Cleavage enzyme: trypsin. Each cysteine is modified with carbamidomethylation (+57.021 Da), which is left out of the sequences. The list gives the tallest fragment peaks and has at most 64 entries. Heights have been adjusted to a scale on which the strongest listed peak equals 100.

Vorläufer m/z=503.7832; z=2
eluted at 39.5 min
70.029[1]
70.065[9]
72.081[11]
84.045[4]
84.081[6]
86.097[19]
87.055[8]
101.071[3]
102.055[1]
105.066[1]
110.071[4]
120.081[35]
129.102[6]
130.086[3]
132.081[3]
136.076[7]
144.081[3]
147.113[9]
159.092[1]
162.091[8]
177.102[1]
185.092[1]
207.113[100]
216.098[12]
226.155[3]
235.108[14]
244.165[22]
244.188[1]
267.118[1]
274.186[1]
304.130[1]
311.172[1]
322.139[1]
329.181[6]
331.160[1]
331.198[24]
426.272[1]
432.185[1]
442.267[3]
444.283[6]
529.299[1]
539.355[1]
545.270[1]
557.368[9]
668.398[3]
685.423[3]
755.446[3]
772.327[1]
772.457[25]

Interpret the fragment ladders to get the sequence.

The precursor m/z of 503.7832 at charge 2+ translates to a neutral mass of 1005.552 Da.

From the C-terminus, the y series, with water plus one proton (19.018) as its origin:
y1 147.113: +128.095 = K
y2 244.165: +97.052 = P
y3 331.198: +87.033 = S
y4 444.283: +113.085 = L/I
y5 557.368: +113.085 = L/I
y6 685.423: +128.055 = Q
y7 772.457: +87.034 = S
How far from the last y ion to MH+? 234.10 = a mass that would fit A + Y, or F + S, or H + P

We read the b series from the N-terminus, starting from a proton (1.007):
b2 235.108: +234.101 = a mass that would fit A + Y, or F + S, or H + P
b3 322.139: +87.031 = S

Together the steps give <234.101>SQLLSPK, with each open stretch written as its mass. L stands for leucine or isoleucine, which have the same mass.

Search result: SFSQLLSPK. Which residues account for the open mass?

234.101 = SF (calculated 234.100)
Peptide mass: 1005.549 Da (calculated).

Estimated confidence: near certain, 99%
Fragment assignments:
207.11  a2
120.08  imm. F
772.46  y7
331.20  y3
244.17  y2
86.10  imm. L/I
235.11  b2
216.10  int SQ
70.07  imm. P
557.37  y5
147.11  y1
329.18  int SQL
444.28  y4
129.10  y1-H2O
84.08  imm. K-NH3
84.05  imm. Q-NH3
226.16  y2-H2O
668.40  y6-NH3
130.09  y1-NH3
101.07  imm. Q
685.42  y6
442.27  int SQLL
322.14  b3
311.17  int SQL-H2O
432.19  b4-H2O
185.09  int SP
426.27  y4-H2O
545.27  b5-H2O
539.36  y5-H2O
304.13  b3-H2O